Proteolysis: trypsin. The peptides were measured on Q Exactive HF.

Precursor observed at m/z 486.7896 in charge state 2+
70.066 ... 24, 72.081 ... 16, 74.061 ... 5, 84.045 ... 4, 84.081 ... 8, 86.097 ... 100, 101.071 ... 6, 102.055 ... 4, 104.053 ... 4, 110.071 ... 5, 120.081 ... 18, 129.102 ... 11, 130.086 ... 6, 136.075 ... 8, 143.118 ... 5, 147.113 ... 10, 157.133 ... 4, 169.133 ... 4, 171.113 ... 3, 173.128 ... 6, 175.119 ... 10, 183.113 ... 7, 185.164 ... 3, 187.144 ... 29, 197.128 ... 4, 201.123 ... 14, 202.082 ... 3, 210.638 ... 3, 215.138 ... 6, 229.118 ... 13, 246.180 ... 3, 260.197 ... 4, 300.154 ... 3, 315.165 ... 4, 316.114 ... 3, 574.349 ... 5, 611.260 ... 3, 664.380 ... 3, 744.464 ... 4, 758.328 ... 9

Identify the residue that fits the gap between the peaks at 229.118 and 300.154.
A difference of 71.036 is observed; it matches alanine (A), residue mass 71.037.

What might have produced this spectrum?
LDAVSNIIK (prob. 98%)

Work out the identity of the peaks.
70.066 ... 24 ?, 72.081 ... 16 imm V, 74.061 ... 5 ?, 84.045 ... 4 ?, 84.081 ... 8 imm K-17, 86.097 ... 100 imm L/I, 101.071 ... 6 ?, 102.055 ... 4 ?, 104.053 ... 4 ?, 110.071 ... 5 ?, 120.081 ... 18 ?, 129.102 ... 11 y1-18, 130.086 ... 6 y1-17, 136.075 ... 8 ?, 143.118 ... 5 int(AV-28), 147.113 ... 10 y1, 157.133 ... 4 ?, 169.133 ... 4 ?, 171.113 ... 3 int(AV), 173.128 ... 6 ?, 175.119 ... 10 ?, 183.113 ... 7 ?, 185.164 ... 3 ?, 187.144 ... 29 ?, 197.128 ... 4 ?, 201.123 ... 14 a2, 202.082 ... 3 int(SN), 210.638 ... 3 ?, 215.138 ... 6 ?, 229.118 ... 13 b2, 246.180 ... 3 ?, 260.197 ... 4 y2, 300.154 ... 3 b3, 315.165 ... 4 int(SNI), 316.114 ... 3 ?, 574.349 ... 5 y5, 611.260 ... 3 ?, 664.380 ... 3 ?, 744.464 ... 4 y7, 758.328 ... 9 ?